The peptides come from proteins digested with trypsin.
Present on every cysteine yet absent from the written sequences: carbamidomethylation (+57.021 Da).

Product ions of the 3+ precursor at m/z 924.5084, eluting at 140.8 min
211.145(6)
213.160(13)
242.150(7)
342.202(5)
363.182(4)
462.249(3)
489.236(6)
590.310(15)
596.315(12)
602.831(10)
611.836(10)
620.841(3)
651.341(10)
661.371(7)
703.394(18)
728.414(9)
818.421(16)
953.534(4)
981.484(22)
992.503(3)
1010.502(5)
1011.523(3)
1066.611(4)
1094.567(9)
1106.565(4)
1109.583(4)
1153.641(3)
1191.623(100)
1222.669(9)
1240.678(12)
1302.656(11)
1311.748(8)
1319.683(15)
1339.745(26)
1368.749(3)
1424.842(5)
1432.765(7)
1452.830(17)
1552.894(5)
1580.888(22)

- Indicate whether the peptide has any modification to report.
  None to report.

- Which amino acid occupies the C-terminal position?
  Arginine, R.

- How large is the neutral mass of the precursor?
  2770.503 Da, the result of (m/z minus 1.00728) times 3.

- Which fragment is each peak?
  363.182 [y3]; 462.249 [y4]; 590.310 [y6]; 703.394 [y7]; 818.421 [y8]; 981.484 [y9]; 1094.567 [y10]; 1191.623 [y11]; 596.315 [y11(2+)]; 1319.683 [y12]; 1432.765 [y13]; 213.160 [b2]; 342.202 [b3]; 728.414 [b6]; 953.534 [b8]; 1066.611 [b9]; 1153.641 [b10]; 1240.678 [b11]; 620.841 [b11(2+)]; 1339.745 [b12]; 1452.830 [b13]; 1580.888 [b14]; 1302.656 [y12-NH3]; 651.341 [y12-H2O(2+)]; 1222.669 [b11-H2O]; 611.836 [b11-H2O(2+)]; 661.371 [b12-H2O(2+)]; 1311.748 [a12]; 1424.842 [a13]; 1552.894 [a14]; 211.145 [internal PL]; 242.150 [internal QL]; 489.236 [internal PLYD]

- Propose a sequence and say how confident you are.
  LVEMVRPQLSSVIQPLYDIGAVGMR
Conf.: probable, 90%
Not ruled out: none

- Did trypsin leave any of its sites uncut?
  No missed cleavages.

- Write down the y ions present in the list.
  y3, y4, y6, y7, y8, y9, y10, y11, y12 and y13.